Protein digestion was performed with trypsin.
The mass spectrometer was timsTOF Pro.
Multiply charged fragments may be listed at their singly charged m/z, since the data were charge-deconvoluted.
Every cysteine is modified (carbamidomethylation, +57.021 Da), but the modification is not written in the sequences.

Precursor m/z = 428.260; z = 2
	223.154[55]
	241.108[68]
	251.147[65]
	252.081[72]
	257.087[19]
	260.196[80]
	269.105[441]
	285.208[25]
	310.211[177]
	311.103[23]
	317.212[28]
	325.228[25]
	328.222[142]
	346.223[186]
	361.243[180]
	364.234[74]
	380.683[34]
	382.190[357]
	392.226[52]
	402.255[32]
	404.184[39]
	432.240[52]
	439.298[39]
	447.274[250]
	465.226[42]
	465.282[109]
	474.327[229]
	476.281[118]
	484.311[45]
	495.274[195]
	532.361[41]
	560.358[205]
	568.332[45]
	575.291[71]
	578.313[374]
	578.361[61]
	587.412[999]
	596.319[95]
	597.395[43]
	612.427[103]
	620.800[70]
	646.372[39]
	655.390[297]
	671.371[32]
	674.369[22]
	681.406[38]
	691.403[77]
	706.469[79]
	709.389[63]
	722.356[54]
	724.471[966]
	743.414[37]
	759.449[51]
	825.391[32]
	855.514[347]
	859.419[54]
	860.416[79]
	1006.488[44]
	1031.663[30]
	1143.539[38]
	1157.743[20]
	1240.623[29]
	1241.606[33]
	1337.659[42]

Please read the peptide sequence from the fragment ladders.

The neutral mass calculated from the precursor m/z 428.260 and charge 2+ is 854.505 Da.

The y-ion series, read from the C-terminus, with a start of 19.018 (water plus a proton):
y2 260.196: +241.178 = maybe K + L/I; order not shown
y3 361.243: +101.047 = T
y4 474.327: +113.084 = L/I
y5 587.412: +113.085 = L/I
y6 724.471: +137.059 = H
Beyond the last y ion, up to the whole peptide (MH+): 131.04 = M

In the b series, reading runs from the N-terminus and begins at a proton (1.007):
b2 269.105: +268.098 = maybe H + M; order not shown
b3 382.190: +113.085 = L/I
b4 495.274: +113.084 = L/I
b5 596.319: +101.045 = T
Whole peptide (MH+, less water) minus the last b ion: 241.18 = maybe K + L/I; order not shown

Sequence with mass gaps: MHLLT<gap 241.178>. Leu and Ile weigh the same, so both are written L.

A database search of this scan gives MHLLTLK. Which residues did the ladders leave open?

241.178: LK, 241.179 by calculation
Total: 854.505 Da calculated, 854.505 Da from the precursor.

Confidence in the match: 0.98
Annotated peaks:
241.108,a2
260.196,y2
269.105,b2
310.211,int. LLT-H2O
328.222,int. LLT
361.243,y3
364.234,int. HLL
382.190,b3
465.282,int. HLLT
474.327,y4
495.274,b4
578.313,b5-H2O
587.412,y5
596.319,b5
724.471,y6
855.514,prec